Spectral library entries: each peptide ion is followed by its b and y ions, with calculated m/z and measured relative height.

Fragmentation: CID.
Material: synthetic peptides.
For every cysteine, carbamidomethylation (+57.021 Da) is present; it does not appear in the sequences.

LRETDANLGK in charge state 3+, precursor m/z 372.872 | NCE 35
147.113, int 3 (y1)
159.113, int 3 (y3²⁺)
200.121, int 2 (b3²⁺)
204.134, int 34 (y2)
216.134, int 10 (y4²⁺)
250.645, int 17 (b4²⁺)
251.653, int 22 (y5²⁺)
270.192, int 10 (b2)
308.158, int 100 (b5²⁺)
309.166, int 13 (y6²⁺)
317.218, int 59 (y3)
343.677, int 55 (b6²⁺)
359.690, int 3 (y7²⁺)
399.235, int 9 (b3)
400.698, int 15 (b7²⁺)
424.211, int 1 (y8²⁺)
431.261, int 67 (y4)
457.241, int 19 (b8²⁺)
500.283, int 13 (b4)
502.262, int 60 (y9²⁺)
502.298, int 60 (y5)
615.310, int 24 (b5)
617.325, int 13 (y6)
686.347, int 10 (b6)
718.373, int 1 (y7)
800.390, int 7 (b7)
847.416, int 1 (y8)

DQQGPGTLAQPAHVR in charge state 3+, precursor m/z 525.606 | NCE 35
175.119, int 1 (y1)
206.127, int 1 (y3²⁺)
241.645, int 1 (y4²⁺)
244.093, int 29 (b2)
274.187, int 1 (y2)
290.172, int 5 (y5²⁺)
354.201, int 4 (y6²⁺)
372.151, int 15 (b3)
389.720, int 3 (y7²⁺)
411.246, int 4 (y3)
429.173, int 6 (b4)
446.262, int 7 (y8²⁺)
482.283, int 3 (y4)
526.226, int 1 (b5)
573.823, int 43 (y11²⁺)
579.336, int 16 (y5)
583.247, int 1 (b6)
602.333, int 96 (y12²⁺)
651.315, int 2 (b13²⁺)
666.363, int 100 (y13²⁺)
684.295, int 1 (b7)
700.849, int 1 (b14²⁺)
707.395, int 3 (y6)
778.432, int 1 (y7)
797.379, int 2 (b8)
868.416, int 1 (b9)
891.516, int 1 (y8)
996.474, int 1 (b10)
1049.585, int 1 (y10)

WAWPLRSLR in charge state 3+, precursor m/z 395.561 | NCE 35
175.119, int 5 (y1)
188.121, int 1 (y3²⁺)
258.124, int 14 (b2)
266.172, int 3 (y4²⁺)
288.203, int 3 (y2)
322.714, int 4 (y5²⁺)
371.240, int 62 (y6²⁺)
375.235, int 7 (y3)
405.724, int 2 (b6²⁺)
444.203, int 3 (b3)
449.240, int 2 (b7²⁺)
464.280, int 100 (y7²⁺)
499.798, int 30 (y8²⁺)
505.782, int 5 (b8²⁺)
531.336, int 2 (y4)
541.256, int 1 (b4)
644.420, int 1 (y5)
654.340, int 1 (b5)
741.473, int 1 (y6)
810.441, int 1 (b6)
927.552, int 1 (y7)